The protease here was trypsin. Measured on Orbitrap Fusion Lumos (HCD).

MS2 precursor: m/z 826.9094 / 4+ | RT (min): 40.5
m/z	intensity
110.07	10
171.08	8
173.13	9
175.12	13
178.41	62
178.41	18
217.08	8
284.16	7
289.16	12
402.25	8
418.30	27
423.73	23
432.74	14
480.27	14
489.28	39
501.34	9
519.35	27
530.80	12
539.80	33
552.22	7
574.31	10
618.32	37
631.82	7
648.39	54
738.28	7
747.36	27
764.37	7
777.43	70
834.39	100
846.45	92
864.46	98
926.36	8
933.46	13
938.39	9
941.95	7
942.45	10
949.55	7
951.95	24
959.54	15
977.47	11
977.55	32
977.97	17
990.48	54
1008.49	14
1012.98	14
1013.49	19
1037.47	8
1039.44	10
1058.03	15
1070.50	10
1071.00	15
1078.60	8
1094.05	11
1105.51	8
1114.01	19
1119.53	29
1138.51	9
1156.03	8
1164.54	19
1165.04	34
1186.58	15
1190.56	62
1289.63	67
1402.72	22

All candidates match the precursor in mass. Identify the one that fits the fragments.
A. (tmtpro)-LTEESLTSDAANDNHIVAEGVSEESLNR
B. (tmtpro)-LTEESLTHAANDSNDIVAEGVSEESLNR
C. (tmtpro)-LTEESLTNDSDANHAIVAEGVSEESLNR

The answer is A. How many b and y ions does each candidate match? 30 for A, 26 for B and 26 for C.

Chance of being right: 0.99
Fragment assignments: 110.07 (imm(H)) | 175.12 (y1) | 217.08 (internal ES) | 289.16 (y2) | 402.25 (y3) | 418.30 (b1) | 489.28 (y4) | 501.34 (b2-H2O) | 519.35 (b2) | 618.32 (y5) | 648.39 (b3) | 747.36 (y6) | 777.43 (b4) | 834.39 (y7) | 846.45 (b5-H2O) | 864.46 (b5) | 933.46 (y8) | 941.95 (y17 2+) | 942.45 (y17 2+ iso1) | 949.55 (a6) | 951.95 (b15 2+) | 959.54 (b6-H2O) | 977.47 (y18 2+) | 977.55 (b6) | 977.97 (y18 2+ iso1) | 990.48 (y9) | 1008.49 (b16 2+) | 1012.98 (y19 2+) | 1013.49 (y19 2+ iso1) | 1058.03 (b17 2+) | 1070.50 (y20 2+) | 1071.00 (y20 2+ iso1) | 1078.60 (b7) | 1105.51 (y21-NH3 2+) | 1114.01 (y21 2+) | 1119.53 (y10) | 1156.03 (y22-NH3 2+) | 1164.54 (y22 2+) | 1165.04 (y22 2+ iso1) | 1186.58 (b20 2+) | 1190.56 (y11) | 1289.63 (y12) | 1402.72 (y13)